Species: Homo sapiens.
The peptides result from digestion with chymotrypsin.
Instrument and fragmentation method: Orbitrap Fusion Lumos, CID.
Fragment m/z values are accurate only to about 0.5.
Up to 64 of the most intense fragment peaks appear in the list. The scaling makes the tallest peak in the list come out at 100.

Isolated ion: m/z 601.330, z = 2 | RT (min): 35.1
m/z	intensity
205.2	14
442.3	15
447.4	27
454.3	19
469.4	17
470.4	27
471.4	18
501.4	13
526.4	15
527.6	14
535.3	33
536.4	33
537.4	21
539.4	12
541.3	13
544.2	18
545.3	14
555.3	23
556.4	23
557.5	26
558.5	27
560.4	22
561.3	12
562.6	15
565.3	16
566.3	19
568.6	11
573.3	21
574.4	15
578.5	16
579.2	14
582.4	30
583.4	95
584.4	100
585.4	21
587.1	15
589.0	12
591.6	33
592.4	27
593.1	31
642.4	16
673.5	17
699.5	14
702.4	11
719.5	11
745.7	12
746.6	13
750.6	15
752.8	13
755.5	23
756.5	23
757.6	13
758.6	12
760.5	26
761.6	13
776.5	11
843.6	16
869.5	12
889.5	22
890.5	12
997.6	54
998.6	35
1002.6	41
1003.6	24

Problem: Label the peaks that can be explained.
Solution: 205.2 y1 +W, 447.4 y3 +NK, 560.4 y4 +I, 673.5 y5 +L, 760.5 y6 +S, 889.5 y7 +E, 1002.6 y8 +L, 442.3 b4, 642.4 b6 +SL, 755.5 b7 +I, 869.5 b8 +N, 997.6 b9 +K, 761.6 y6 M+1, 890.5 y7 M+1, 998.6 b9 M+1, 1003.6 y8 M+1

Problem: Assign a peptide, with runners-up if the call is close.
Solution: AQLESLINKW
Match confidence: firm, 99%
Competing matches: nothing close

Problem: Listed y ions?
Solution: y1, y3, y4, y5, y6, y7 and y8.

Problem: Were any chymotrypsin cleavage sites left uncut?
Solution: missed=2; after L3 and L6.

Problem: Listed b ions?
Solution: b4, b6, b7, b8 and b9.

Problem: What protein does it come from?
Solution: Nuclear pore glycoprotein p62 (NUP62, P37198), residues 331 to 340.